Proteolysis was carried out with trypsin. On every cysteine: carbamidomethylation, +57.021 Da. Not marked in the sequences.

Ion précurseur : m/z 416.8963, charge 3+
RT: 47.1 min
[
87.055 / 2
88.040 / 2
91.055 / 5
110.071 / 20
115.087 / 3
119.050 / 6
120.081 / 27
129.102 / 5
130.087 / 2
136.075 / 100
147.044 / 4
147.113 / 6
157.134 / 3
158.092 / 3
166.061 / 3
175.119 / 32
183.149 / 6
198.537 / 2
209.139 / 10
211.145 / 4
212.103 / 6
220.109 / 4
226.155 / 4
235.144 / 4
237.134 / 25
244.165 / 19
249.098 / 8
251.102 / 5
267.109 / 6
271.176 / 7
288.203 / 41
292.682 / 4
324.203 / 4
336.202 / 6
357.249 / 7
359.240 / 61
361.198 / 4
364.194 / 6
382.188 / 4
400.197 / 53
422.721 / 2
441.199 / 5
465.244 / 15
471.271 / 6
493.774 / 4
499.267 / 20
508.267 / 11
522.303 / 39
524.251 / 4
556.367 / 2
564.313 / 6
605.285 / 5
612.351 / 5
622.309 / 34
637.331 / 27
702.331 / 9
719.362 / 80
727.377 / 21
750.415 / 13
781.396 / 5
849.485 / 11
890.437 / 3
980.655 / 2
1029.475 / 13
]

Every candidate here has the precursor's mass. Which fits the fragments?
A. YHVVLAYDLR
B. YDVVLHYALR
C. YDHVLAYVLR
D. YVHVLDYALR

Which one? D, YVHVLDYALR.

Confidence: 0.99
Marked peaks: 88.040 is D immonium | 110.071 is H immonium | 136.075 is Y immonium | 158.092 is y1-NH3 | 175.119 is y1 | 209.139 is int VH-CO | 235.144 is a2 | 237.134 is int VH | 271.176 is y2-NH3 | 288.203 is y2 | 336.202 is int VHV | 359.240 is y3 | 364.194 is b6 2+ | 382.188 is b3-H2O | 400.197 is b3 | 465.244 is int HVLD | 471.271 is a4 | 493.774 is y8 2+ | 499.267 is b4 | 522.303 is y4 | 612.351 is b5 | 637.331 is y5 | 727.377 is b6 | 750.415 is y6 | 849.485 is y7 | 890.437 is b7